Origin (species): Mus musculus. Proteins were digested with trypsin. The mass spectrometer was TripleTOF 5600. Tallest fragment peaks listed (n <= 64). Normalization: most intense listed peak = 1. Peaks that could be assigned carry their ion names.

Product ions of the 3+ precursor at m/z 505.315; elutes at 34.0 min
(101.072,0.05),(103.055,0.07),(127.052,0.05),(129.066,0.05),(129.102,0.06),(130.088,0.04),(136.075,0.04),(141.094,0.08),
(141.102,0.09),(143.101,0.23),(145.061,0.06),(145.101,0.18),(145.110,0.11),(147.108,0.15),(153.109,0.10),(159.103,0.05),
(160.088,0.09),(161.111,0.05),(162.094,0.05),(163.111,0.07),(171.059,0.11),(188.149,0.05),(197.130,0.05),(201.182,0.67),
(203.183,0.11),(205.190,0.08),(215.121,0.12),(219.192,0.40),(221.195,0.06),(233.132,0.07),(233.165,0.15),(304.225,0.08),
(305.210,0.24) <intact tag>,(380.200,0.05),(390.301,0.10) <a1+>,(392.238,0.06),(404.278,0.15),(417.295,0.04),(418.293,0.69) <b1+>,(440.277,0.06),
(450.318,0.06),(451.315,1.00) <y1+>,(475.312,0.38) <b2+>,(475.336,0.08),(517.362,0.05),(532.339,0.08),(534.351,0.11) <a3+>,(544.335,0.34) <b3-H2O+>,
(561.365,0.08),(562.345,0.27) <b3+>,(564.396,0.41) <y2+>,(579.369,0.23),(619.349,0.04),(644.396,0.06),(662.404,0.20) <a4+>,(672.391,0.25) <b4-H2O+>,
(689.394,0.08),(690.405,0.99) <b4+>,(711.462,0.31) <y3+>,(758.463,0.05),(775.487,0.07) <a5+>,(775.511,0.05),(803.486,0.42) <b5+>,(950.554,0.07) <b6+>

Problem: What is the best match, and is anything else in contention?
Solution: [+304.2054]-LGSQIFIK[+304.2054]
Conf.: 90%

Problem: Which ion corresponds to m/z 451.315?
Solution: Ion y1+ is the peak at m/z 451.315: the last residue (K), charge 1+.

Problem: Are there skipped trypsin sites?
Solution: Zero missed sites.

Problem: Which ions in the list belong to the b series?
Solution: b1, b2, b3, b4, b5 and b6.